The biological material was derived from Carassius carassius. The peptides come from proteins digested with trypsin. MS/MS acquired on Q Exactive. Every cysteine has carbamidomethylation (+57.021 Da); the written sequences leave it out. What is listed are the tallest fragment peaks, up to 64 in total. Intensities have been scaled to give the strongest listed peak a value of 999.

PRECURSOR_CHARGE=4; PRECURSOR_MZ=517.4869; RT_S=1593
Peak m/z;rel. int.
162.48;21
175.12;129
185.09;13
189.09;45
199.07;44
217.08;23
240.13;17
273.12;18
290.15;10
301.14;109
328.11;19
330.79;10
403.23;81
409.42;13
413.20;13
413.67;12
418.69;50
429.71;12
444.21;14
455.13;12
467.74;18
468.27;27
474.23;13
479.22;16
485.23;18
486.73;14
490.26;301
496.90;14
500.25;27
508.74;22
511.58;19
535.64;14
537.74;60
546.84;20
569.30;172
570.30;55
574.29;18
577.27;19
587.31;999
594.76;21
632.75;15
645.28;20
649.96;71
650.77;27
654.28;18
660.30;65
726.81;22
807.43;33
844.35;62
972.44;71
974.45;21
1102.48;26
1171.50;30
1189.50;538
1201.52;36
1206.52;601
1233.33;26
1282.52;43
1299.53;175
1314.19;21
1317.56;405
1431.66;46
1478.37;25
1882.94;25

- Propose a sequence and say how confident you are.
  DTEKGREEEDQYPSLDR
Confidence: firm
Could also be: none found

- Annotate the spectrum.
  y5 (587.31); b10 (1189.50); b11 (1317.56); y4 (490.26); y5-H2O (569.30); y1 (175.12); y3 (403.23); b9++ (537.74); a2 (189.09); b2-H2O (199.07); b10-H2O (1171.50); b11-NH3++ (650.77); b2 (217.08); b3-H2O (328.11); y2-NH3 (273.12); b4 (474.23); internal PS (185.09); internal PSLD (413.20); y2 (290.15)

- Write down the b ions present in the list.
  b2, b4, b9, b10 and b11.

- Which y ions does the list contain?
  y1, y2, y3, y4 and y5.

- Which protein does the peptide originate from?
  LOW QUALITY PROTEIN: microtubule-associated protein 1B-like (LOC113043216, A0A6P6JFQ4, Carassius auratus), residues 2500 to 2516.